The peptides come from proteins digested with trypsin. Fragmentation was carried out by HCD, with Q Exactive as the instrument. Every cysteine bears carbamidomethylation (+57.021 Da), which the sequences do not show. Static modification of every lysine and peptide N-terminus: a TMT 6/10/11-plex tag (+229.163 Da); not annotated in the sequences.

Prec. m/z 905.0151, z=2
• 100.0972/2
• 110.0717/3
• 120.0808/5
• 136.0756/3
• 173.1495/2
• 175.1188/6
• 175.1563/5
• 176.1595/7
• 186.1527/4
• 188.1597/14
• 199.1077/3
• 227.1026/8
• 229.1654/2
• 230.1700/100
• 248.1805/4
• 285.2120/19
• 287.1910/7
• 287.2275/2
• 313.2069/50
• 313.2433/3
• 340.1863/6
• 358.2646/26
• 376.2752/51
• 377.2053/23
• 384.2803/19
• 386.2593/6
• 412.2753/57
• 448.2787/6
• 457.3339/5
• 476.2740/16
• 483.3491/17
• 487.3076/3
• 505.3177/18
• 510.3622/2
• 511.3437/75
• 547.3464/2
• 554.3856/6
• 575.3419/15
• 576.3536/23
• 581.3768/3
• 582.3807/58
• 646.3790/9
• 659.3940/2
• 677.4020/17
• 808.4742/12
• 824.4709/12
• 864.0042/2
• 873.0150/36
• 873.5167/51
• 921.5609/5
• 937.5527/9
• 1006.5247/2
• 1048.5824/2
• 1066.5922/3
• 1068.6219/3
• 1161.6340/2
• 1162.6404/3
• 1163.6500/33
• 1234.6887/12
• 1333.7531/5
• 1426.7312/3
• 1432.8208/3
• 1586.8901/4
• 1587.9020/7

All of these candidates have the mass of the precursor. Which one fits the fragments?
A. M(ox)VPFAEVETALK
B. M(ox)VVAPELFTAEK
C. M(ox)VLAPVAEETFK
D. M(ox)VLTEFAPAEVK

M(ox)VVAPELFTAEK, choice B. Matched b and y ions by option: 5 for A, 15 for B, 5 for C and 5 for D.

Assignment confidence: near certain, 99%
What each peak is:
mz,ion
120.0808,immonium F
230.1700,cleaved tag
340.1863,internal PEL
358.2646,y1-18
376.2752,y1
377.2053,b1
412.2753,b2-64
448.2787,a2
476.2740,b2
487.3076,y2-18
505.3177,y2
511.3437,b3-64
547.3464,a3
575.3419,b3
576.3536,y3
582.3807,b4-64
646.3790,b4
659.3940,y4-18
677.4020,y4
808.4742,b6-64
824.4709,y5
873.0150,precursor-64^2+
873.5167,precursor-64^2+ isotope
921.5609,b7-64
937.5527,y6
1048.5824,y7-18
1066.5922,y7
1068.6219,b8-64
1163.6500,y8
1234.6887,y9
1333.7531,y10
1432.8208,y11